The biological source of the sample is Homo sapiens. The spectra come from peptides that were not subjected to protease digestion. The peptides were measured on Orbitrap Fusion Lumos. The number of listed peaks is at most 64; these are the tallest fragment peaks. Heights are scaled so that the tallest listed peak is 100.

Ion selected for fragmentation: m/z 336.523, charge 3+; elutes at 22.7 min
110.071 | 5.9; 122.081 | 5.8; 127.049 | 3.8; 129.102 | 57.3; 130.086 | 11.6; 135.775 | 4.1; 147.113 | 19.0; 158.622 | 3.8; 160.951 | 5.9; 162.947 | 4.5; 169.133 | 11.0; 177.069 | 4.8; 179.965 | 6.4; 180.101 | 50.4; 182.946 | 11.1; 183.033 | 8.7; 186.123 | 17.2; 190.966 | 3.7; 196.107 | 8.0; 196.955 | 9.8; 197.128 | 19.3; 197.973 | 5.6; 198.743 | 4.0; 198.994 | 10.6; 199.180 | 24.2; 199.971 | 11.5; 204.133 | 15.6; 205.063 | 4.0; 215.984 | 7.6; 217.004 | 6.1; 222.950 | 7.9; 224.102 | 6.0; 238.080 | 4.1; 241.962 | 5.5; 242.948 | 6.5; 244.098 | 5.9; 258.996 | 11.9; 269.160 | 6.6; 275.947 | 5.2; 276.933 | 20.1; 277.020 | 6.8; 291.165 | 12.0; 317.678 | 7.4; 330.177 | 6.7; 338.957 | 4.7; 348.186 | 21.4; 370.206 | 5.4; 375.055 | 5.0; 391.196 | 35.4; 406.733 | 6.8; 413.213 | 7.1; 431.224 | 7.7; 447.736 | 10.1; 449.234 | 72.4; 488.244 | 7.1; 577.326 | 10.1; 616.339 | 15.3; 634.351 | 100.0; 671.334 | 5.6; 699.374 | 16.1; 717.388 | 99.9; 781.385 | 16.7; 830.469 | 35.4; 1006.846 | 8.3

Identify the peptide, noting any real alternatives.
ILM[Oxidation]GKTGSGK
Confidence: 99%

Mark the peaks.
y1-H2O at 129.102 | y1-NH3 at 130.086 | y1 at 147.113 | int. M[Oxidation]G-CO at 177.069 | y2-H2O at 186.123 | a2 at 199.180 | y2 at 204.133 | int. M[Oxidation]G at 205.063 | y3 at 291.165 | y7(2+) at 317.678 | y4-H2O at 330.177 | y4 at 348.186 | y8(2+) at 391.196 | b4 at 431.224 | y9(2+) at 447.736 | y5 at 449.234 | y6 at 577.326 | y7-H2O at 616.339 | y7 at 634.351 | b7-H2O at 699.374 | b7 at 717.388 | y8 at 781.385 | y9-CH4SO at 830.469

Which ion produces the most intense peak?
The signal at m/z 634.351 is annotated y7: the last 7 residues (GKTGSGK), charge 1+.

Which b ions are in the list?
b4 and b7.

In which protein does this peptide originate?
GTPase IMAP family member 6 (GIMAP6, Q6P9H5), residues 44 to 53.